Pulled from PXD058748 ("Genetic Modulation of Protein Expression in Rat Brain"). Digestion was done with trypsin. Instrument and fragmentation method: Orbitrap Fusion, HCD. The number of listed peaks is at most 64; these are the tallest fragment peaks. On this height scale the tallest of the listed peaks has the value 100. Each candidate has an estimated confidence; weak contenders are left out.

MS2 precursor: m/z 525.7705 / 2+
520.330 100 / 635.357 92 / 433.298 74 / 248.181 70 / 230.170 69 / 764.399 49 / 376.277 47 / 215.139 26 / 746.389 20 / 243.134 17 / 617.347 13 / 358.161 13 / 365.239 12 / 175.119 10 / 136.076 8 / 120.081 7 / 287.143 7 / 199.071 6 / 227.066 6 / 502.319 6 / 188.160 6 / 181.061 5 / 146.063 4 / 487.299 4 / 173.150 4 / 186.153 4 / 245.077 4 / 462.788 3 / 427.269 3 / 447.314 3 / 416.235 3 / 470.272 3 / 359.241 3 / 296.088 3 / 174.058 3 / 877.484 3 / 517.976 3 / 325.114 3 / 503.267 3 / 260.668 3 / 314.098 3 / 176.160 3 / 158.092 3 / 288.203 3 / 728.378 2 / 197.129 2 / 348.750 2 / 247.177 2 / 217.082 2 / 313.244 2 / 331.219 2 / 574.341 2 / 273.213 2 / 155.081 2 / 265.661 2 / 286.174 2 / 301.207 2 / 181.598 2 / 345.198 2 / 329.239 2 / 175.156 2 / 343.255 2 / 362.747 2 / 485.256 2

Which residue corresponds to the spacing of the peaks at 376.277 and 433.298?
The spacing comes out at 57.021. That corresponds to glycine (G), residue mass 57.021.

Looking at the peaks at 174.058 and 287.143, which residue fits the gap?
Observed 113.085, residue mass 113.084, matched to leucine or isoleucine (L/I).

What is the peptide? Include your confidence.
[Acetyl]-MIEDSGK[TMT6plex]
Match confidence: near certain
Other candidates: none close

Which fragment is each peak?
146.063 -> a1 | 174.058 -> b1 | 215.139 -> IE-28 internal | 217.082 -> ED-28 internal | 227.066 -> ED-18 internal | 230.170 -> whole tag | 243.134 -> IE internal | 245.077 -> ED internal | 287.143 -> b2 | 358.161 -> IED internal | 376.277 -> y1 | 433.298 -> y2 | 502.319 -> y3-18 | 520.330 -> y3 | 617.347 -> y4-18 | 635.357 -> y4 | 746.389 -> y5-18 | 764.399 -> y5 | 877.484 -> y6

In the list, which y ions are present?
y1, y2, y3, y4, y5 and y6.